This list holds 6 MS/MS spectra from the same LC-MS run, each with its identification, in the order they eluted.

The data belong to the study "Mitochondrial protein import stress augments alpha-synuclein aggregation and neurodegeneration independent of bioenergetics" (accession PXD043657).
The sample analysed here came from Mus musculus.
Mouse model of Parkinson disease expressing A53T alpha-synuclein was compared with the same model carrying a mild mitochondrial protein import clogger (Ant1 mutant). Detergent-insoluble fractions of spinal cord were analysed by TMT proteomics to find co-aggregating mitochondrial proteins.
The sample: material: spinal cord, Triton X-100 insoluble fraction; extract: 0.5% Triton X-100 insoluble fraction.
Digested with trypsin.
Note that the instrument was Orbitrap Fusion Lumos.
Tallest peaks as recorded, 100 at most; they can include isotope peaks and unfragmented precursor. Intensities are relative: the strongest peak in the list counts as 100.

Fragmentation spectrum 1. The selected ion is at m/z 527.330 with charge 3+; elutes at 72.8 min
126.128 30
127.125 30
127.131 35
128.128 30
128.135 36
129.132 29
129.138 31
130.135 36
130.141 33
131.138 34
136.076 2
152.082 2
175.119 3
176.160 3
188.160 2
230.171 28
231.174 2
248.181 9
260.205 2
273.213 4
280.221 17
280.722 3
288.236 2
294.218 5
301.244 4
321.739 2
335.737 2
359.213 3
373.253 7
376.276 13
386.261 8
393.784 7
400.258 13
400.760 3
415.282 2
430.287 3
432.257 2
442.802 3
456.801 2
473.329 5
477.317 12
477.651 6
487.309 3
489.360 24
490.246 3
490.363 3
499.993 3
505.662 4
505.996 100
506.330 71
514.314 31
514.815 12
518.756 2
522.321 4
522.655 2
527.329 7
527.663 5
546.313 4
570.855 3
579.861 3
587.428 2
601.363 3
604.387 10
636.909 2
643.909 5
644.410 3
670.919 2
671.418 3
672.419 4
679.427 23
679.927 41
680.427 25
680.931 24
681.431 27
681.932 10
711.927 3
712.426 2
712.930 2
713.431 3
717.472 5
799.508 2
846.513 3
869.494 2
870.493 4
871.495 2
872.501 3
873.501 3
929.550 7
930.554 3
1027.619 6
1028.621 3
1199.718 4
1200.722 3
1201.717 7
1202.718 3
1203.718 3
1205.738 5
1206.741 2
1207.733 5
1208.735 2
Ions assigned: 126.128 (tag reporter), 127.125 (tag reporter), 127.131 (tag reporter), 128.128 (tag reporter), 128.135 (tag reporter), 129.132 (tag reporter), 129.138 (tag reporter), 130.135 (tag reporter), 130.141 (tag reporter), 131.138 (tag reporter), 230.171 (cleaved tag), 231.174 (cleaved tag isotope), 294.218 (b1^2+), 376.276 (y1), 432.257 (b3^2+), 489.360 (y2), 490.363 (y2 isotope), 505.996 (prec-64^3+), 506.330 (prec-64^3+ isotope), 527.329 (prec^3+), 527.663 (prec^3+ isotope), 546.313 (b5^2+), 587.428 (b1), 604.387 (y3), 717.472 (y4), 799.508 (b3-64), 846.513 (y5), 929.550 (y6-64), 930.554 (y6-64 isotope), 1027.619 (b5-64), 1028.621 (b5-64 isotope)
Potential peptides:
  [TMT6plex]-K[TMT6plex]M[Oxidation]EIDLK[TMT6plex]	0.90
Explained intensity: 59%
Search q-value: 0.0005

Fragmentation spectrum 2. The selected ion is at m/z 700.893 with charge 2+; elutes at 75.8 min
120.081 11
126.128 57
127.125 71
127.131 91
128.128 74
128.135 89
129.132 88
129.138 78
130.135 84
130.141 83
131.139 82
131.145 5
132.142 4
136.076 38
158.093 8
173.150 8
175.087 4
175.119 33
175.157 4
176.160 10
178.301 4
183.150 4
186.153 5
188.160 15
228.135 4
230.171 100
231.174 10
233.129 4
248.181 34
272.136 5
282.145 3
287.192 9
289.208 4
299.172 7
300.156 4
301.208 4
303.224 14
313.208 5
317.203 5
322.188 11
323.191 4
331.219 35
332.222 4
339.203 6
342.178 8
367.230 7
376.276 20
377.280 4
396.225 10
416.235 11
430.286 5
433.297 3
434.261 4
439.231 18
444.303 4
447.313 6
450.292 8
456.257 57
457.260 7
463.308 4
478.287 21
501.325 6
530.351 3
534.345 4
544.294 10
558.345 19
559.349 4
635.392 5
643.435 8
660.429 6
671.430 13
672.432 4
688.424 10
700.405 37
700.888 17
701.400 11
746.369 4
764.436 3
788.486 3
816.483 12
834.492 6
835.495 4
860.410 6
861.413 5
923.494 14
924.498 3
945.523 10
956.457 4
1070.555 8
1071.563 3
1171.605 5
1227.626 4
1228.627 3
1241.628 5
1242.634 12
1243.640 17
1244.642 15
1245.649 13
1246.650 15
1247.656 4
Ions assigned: 120.081 (imm. F), 126.128 (tag reporter), 127.125 (tag reporter), 127.131 (tag reporter), 128.128 (tag reporter), 128.135 (tag reporter), 129.132 (tag reporter), 129.138 (tag reporter), 130.135 (tag reporter), 130.141 (tag reporter), 131.139 (tag reporter), 131.145 (tag reporter), 132.142 (tag reporter isotope), 158.093 (y1-17), 175.119 (y1), 230.171 (cleaved tag), 231.174 (cleaved tag isotope), 282.145 (internal PPS), 303.224 (a1), 331.219 (b1), 332.222 (b1 isotope), 339.203 (internal PIQ), 342.178 (y3-17), 439.231 (y4-17), 450.292 (a2), 456.257 (y4), 457.260 (y4 isotope), 478.287 (b2), 660.429 (a4), 688.424 (b4), 700.888 (prec^2+), 788.486 (a5), 816.483 (b5), 923.494 (y8), 924.498 (y8 isotope), 945.523 (b6), 1070.555 (y9), 1071.563 (y9 isotope)
Potential peptides:
  [TMT6plex]-TFPIQEPPSR	0.99
Explained intensity: 70%
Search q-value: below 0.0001

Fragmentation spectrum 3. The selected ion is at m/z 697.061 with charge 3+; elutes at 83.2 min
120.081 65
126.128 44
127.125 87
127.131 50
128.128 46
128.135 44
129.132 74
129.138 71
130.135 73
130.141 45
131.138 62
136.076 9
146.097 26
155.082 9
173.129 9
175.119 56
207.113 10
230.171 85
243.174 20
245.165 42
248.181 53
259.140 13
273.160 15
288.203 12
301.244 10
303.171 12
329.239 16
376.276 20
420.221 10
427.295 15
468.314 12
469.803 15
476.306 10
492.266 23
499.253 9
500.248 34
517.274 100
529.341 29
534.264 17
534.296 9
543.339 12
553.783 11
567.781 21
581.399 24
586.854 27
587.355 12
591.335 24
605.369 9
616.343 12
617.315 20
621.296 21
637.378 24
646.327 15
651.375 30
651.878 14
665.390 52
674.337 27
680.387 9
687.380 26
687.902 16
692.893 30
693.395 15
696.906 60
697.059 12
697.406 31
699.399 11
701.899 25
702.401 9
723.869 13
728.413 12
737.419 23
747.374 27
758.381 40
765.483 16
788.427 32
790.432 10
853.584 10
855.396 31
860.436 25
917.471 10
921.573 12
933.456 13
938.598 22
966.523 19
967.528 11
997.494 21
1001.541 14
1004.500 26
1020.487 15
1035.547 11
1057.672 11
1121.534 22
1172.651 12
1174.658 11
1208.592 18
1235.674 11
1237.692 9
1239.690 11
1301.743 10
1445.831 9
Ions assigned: 120.081 (imm. F), 126.128 (tag reporter), 127.125 (tag reporter), 127.131 (tag reporter), 128.128 (tag reporter), 128.135 (tag reporter), 129.132 (tag reporter), 129.138 (tag reporter), 130.135 (tag reporter), 130.141 (tag reporter), 131.138 (tag reporter), 155.082 (internal PG), 175.119 (y1), 230.171 (cleaved tag), 243.174 (b2^2+), 259.140 (y5^2+), 301.244 (a1), 329.239 (b1), 420.221 (y4), 468.314 (b2-17), 469.803 (b7^2+), 500.248 (y5-17), 517.274 (y5), 543.339 (b8^2+), 567.781 (y11-17^2+), 581.399 (b3-17), 586.854 (b9^2+), 587.355 (b9^2+ isotope), 616.343 (y6), 651.375 (b10^2+), 651.878 (b10^2+ isotope), 687.380 (y7), 692.893 (b11-18^2+), 693.395 (b11-18^2+ isotope), 697.059 (prec^3+), 701.899 (b11^2+), 702.401 (b11^2+ isotope), 728.413 (b12-18^2+), 737.419 (b12^2+), 765.483 (b5-17), 788.427 (y8), 917.471 (y9), 921.573 (b7-17), 938.598 (b7), 1004.500 (y10), 1208.592 (y12), 1301.743 (b10)
Potential peptides:
  [TMT6plex]-VRLPSVGFSETAVPGSTR	0.99
Explained intensity: 60%
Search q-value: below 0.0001
Likely co-fragmented peptide: [TMT6plex]-DFVPGDHHVNVSVVTVSFSSSQGR, charge 4, m/z 697.36; its peaks: 492.266 (b2), 534.264 (y5), 591.335 (b3), 621.296 (y6), 855.396 (y8), 860.436 (b6), 997.494 (b7)

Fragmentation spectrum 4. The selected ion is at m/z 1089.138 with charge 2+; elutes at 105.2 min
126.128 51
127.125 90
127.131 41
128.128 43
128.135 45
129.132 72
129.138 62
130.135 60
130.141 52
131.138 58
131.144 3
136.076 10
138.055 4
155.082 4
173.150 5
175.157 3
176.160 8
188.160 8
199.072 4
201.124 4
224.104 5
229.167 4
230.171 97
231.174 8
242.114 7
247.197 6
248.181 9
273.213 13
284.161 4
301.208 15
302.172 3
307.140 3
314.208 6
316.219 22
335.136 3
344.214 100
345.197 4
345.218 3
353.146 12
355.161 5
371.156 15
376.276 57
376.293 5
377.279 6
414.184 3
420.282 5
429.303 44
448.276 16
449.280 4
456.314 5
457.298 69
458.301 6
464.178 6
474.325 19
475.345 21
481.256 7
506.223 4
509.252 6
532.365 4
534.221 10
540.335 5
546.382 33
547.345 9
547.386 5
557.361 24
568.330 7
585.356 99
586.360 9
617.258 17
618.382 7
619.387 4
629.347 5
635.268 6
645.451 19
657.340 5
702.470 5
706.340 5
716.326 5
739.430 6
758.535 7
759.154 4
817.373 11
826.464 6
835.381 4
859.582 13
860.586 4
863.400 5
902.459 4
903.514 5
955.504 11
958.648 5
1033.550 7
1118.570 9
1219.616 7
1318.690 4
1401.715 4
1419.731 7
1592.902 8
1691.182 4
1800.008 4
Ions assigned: 126.128 (tag reporter), 127.125 (tag reporter), 127.131 (tag reporter), 128.128 (tag reporter), 128.135 (tag reporter), 129.132 (tag reporter), 129.138 (tag reporter), 130.135 (tag reporter), 130.141 (tag reporter), 131.138 (tag reporter), 131.144 (tag reporter), 136.076 (imm. Y), 155.082 (internal PG), 201.124 (internal TV), 224.104 (internal PGS-18), 230.171 (cleaved tag), 231.174 (cleaved tag isotope), 242.114 (internal PGS), 284.161 (internal TVT-18), 302.172 (internal TVT), 314.208 (internal VTL), 316.219 (a1), 344.214 (b1), 345.218 (b1 isotope), 371.156 (internal PGSE), 376.276 (y1), 377.279 (y1 isotope), 429.303 (a2), 457.298 (b2), 458.301 (b2 isotope), 475.345 (y2), 534.221 (internal PGSEY), 546.382 (y3), 547.386 (y3 isotope), 557.361 (a3), 568.330 (b3-17), 585.356 (b3), 586.360 (b3 isotope), 635.268 (internal PGSEYT), 645.451 (y4), 739.430 (b5), 758.535 (y5), 826.464 (b6), 859.582 (y6), 860.586 (y6 isotope), 955.504 (b7), 958.648 (y7), 1118.570 (b8), 1219.616 (b9), 1318.690 (b10), 1401.715 (b11-18), 1419.731 (b11), 1592.902 (y13)
Potential peptides:
  [TMT6plex]-NLQPGSEYTVTLVAVK[TMT6plex]	0.99
Explained intensity: 82%
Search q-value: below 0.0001

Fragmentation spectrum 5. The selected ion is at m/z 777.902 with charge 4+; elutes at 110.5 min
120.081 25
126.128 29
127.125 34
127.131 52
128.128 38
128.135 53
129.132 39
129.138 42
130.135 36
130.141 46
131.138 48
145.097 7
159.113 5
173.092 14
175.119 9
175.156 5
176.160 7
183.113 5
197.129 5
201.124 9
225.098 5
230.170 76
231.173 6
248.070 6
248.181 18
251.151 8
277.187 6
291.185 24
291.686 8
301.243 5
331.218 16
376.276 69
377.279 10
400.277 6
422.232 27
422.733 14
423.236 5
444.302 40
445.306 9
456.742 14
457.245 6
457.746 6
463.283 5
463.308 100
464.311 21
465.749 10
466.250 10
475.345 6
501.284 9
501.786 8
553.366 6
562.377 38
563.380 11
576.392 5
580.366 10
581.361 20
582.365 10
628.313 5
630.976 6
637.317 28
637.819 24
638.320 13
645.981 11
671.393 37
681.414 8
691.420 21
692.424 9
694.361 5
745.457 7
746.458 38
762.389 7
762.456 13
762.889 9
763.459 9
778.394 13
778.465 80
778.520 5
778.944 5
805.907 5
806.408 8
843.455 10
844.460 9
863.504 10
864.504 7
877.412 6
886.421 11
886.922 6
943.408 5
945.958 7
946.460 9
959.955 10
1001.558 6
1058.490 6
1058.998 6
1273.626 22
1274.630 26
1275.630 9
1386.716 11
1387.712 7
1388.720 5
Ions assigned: 120.081 (imm. F), 126.128 (tag reporter), 127.125 (tag reporter), 127.131 (tag reporter), 128.128 (tag reporter), 128.135 (tag reporter), 129.132 (tag reporter), 129.138 (tag reporter), 130.135 (tag reporter), 130.141 (tag reporter), 131.138 (tag reporter), 145.097 (internal TA-28), 173.092 (internal TA), 183.113 (internal SL-18), 201.124 (internal SL), 225.098 (internal HS), 230.170 (cleaved tag), 231.173 (cleaved tag isotope), 248.070 (internal SC[Carbamidomethyl]), 251.151 (internal LH), 291.185 (b3^2+), 291.686 (b3^2+ isotope), 331.218 (b1), 376.276 (y1), 377.279 (y1 isotope), 422.232 (b5^2+), 422.733 (b5^2+ isotope), 423.236 (b5^2+ 2nd isotope), 444.302 (b2), 445.306 (b2 isotope), 456.742 (b6-18^2+), 457.245 (b6-18^2+ isotope), 457.746 (b6-18^2+ 2nd isotope), 463.308 (y2), 464.311 (y2 isotope), 465.749 (b6^2+), 466.250 (b6^2+ isotope), 553.366 (a3), 562.377 (y3), 563.380 (y3 isotope), 581.361 (b3), 582.365 (b3 isotope), 628.313 (b9-18^2+), 637.317 (b9^2+), 637.819 (b9^2+ isotope), 638.320 (b9^2+ 2nd isotope), 691.420 (y4), 692.424 (y4 isotope), 762.389 (b11^2+), 762.456 (y5), 762.889 (b11^2+ isotope), 763.459 (y5 isotope), 805.907 (b12^2+), 806.408 (b12^2+ isotope), 843.455 (b5), 844.460 (b5 isotope), 863.504 (y6), 864.504 (y6 isotope), 1058.490 (b16-17^2+), 1058.998 (b16-17^2+ isotope), 1273.626 (b9), 1274.630 (b9 isotope), 1275.630 (b9 2nd isotope), 1386.716 (b10), 1387.712 (b10 isotope), 1388.720 (b10 2nd isotope)
Potential peptides:
  [TMT6plex]-TLHFDSVEDIHSC[Carbamidomethyl]FQSLTAEVSK[TMT6plex]	0.99
Explained intensity: 78%
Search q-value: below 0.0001

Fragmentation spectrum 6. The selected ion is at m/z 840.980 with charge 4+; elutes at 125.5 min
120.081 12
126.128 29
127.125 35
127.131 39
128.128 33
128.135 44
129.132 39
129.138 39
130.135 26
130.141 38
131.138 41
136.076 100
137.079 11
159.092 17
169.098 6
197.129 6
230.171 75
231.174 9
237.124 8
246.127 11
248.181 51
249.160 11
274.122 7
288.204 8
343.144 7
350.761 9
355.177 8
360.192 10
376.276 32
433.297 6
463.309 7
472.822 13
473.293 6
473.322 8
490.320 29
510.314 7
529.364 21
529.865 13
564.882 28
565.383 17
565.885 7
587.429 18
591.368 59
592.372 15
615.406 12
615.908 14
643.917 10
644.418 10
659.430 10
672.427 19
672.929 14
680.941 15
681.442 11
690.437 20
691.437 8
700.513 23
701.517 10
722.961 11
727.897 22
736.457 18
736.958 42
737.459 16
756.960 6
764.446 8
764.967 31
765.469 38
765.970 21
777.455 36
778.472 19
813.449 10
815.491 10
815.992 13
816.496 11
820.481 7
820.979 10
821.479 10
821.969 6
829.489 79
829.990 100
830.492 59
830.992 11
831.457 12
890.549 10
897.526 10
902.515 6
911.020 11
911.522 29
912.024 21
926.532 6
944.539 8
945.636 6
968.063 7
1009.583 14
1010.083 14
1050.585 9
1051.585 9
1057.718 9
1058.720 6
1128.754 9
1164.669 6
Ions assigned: 120.081 (imm. F), 126.128 (tag reporter), 127.125 (tag reporter), 127.131 (tag reporter), 128.128 (tag reporter), 128.135 (tag reporter), 129.132 (tag reporter), 129.138 (tag reporter), 130.135 (tag reporter), 130.141 (tag reporter), 131.138 (tag reporter), 136.076 (imm. Y), 137.079 (imm. Y isotope), 230.171 (cleaved tag), 231.174 (cleaved tag isotope), 246.127 (internal IC[Carbamidomethyl]-28), 274.122 (internal IC[Carbamidomethyl]), 350.761 (b2^2+), 376.276 (y1), 472.822 (b4^2+), 473.293 (y2-17), 473.322 (b4^2+ isotope), 490.320 (y2), 529.364 (b5^2+), 529.865 (b5^2+ isotope), 564.882 (b6^2+), 565.383 (b6^2+ isotope), 565.885 (b6^2+ 2nd isotope), 587.429 (b1), 591.368 (y3), 592.372 (y3 isotope), 615.406 (b7^2+), 615.908 (b7^2+ isotope), 643.917 (b8^2+), 644.418 (b8^2+ isotope), 672.427 (b9^2+), 672.929 (b9^2+ isotope), 690.437 (y4), 691.437 (y4 isotope), 700.513 (b2), 701.517 (b2 isotope), 736.457 (b10^2+), 764.967 (b11^2+), 765.469 (b11^2+ isotope), 765.970 (b11^2+ 2nd isotope), 820.481 (b12-18^2+), 820.979 (b12-17^2+), 821.479 (b12-17^2+ isotope), 829.489 (b12^2+), 829.990 (b12^2+ isotope), 830.492 (b12^2+ 2nd isotope), 830.992 (b12^2+ 3rd isotope), 890.549 (y6), 902.515 (b13-17^2+), 911.020 (b13^2+), 1009.583 (b15-17^2+), 1010.083 (b15-17^2+ isotope), 1050.585 (y7), 1051.585 (y7 isotope), 1057.718 (b5), 1058.720 (b5 isotope), 1128.754 (b6)
Potential peptides:
  [TMT6plex]-K[TMT6plex]IPFLATGGQGEYLTYIC[Carbamidomethyl]LSVTNK[TMT6plex]	0.99
Explained intensity: 75%
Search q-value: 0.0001